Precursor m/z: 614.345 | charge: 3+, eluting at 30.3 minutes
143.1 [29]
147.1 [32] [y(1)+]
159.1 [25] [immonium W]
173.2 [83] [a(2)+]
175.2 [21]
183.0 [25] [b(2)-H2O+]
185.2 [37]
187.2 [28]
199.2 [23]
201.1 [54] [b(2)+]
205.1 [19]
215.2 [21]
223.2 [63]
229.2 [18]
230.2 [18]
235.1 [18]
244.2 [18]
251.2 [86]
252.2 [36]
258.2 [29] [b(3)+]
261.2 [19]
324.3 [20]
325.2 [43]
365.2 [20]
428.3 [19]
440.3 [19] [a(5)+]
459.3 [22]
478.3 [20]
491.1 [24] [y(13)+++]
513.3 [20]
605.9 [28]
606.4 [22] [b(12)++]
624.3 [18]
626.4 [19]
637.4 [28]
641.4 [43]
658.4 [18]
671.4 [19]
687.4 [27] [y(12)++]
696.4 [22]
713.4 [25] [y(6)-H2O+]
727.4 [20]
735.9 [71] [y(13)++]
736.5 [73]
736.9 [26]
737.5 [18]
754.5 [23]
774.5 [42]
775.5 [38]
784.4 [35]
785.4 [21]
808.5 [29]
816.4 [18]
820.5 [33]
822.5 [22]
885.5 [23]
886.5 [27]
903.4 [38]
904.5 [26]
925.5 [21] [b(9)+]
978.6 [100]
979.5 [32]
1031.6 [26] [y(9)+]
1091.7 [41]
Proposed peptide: EAGIPTKIDQGTIWIAK (99%)
Formula: C84H137N21O25 | Monoisotopic mass: 1840.0094 Da | Explained intensity: 24% | Bond coverage: 8 of 16 | From protein: Large ribosomal subunit protein uL10 (rpl10, A9A578) | Position in protein: 141-157 | Taxon: Nitrosopumilus maritimus | Stretches of unproven order: E1-A2, T6-I8, Q10-T12, I13-A16

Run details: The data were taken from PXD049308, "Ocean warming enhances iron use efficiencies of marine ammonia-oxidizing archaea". Sampled organism(s): Nitrosopumilus maritimus SCM1. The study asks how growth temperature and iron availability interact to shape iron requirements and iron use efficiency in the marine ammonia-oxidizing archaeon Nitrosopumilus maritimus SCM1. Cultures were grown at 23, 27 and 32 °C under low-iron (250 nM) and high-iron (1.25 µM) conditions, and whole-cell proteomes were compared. Experimental condition: strain: SCM1; material: whole cells; medium: trace metal clean medium with 1 mM ammonia. Digestion enzyme: trypsin. Mass spectrometer: Orbitrap Fusion. MS2 resolution: low (0.5 m/z tolerance).